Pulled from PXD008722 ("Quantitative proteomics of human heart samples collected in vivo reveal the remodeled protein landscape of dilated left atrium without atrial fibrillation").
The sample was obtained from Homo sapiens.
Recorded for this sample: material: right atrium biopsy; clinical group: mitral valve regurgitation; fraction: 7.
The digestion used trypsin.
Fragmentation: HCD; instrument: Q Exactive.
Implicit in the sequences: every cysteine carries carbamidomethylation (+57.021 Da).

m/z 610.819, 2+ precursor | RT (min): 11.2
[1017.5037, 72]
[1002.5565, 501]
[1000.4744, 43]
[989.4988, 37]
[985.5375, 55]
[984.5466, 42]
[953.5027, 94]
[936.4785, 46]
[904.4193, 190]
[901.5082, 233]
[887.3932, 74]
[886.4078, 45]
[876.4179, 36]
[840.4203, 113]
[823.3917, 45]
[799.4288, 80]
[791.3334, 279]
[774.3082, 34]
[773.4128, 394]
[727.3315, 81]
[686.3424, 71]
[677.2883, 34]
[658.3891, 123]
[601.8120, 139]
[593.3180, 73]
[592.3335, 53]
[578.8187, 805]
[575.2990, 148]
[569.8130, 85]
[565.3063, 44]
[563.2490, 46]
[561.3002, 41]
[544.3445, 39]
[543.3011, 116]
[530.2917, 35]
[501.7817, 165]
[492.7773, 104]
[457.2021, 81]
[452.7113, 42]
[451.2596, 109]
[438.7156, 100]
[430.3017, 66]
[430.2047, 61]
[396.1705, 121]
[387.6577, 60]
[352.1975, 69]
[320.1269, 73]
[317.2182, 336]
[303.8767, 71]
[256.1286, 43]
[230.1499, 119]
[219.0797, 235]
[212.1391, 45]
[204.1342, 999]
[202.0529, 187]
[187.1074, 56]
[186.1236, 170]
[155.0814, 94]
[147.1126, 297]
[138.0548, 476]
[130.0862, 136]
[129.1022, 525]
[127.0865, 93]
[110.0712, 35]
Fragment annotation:
| m/z | ion |
|---|---|
| 147.1126 | y1 +K |
| 204.1342 | y2 +G |
| 317.2182 | y3 +L |
| 430.3017 | y4 +L |
| 544.3445 | y5 +N |
| 658.3891 | y6 +N |
| 773.4128 | y7 +D |
| 901.5082 | y8 +K |
| 451.2596 | y8(2+) |
| 1002.5565 | y9 +T |
| 501.7817 | y9(2+) |
| 575.2990 | y10(2+) +M[Oxidation] |
| 219.0797 | b2 +AM[Oxidation] |
| 320.1269 | b3 +T |
| 563.2490 | b5 +KD |
| 677.2883 | b6 +N |
| 791.3334 | b7 +N |
| 396.1705 | b7(2+) |
| 904.4193 | b8 +L |
| 452.7113 | b8(2+) |
| 1017.5037 | b9 +L |
| 129.1022 | y1-H2O |
| 130.0862 | y1-NH3 |
| 186.1236 | y2-H2O |
| 187.1074 | y2-NH3 |
| 984.5466 | y9-H2O |
| 985.5375 | y9-NH3 |
| 492.7773 | y9-H2O(2+) |
| 543.3011 | y10-CH4SO(2+) |
| 155.0814 | b2-CH4SO |
| 256.1286 | b3-CH4SO |
| 727.3315 | b7-CH4SO |
| 774.3082 | b7-NH3 |
| 387.6577 | b7-NH3(2+) |
| 840.4203 | b8-CH4SO |
| 886.4078 | b8-H2O |
| 887.3932 | b8-NH3 |
| 953.5027 | b9-CH4SO |
| 1000.4744 | b9-NH3 |
| 876.4179 | a8 |
| 578.8187 | parent-CH4SO(2+) |
| 601.8120 | parent-H2O(2+) |
| 212.1391 | internal TK-H2O |
| 230.1499 | internal TK |
| 457.2021 | internal DNNL |
Shortlist:
1. AM[Oxidation]TKDNNLLGK | 99%
Explained intensity: 82%; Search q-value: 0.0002; Observed mass: 1219.623 Da; Order not fixed by the main ion series: none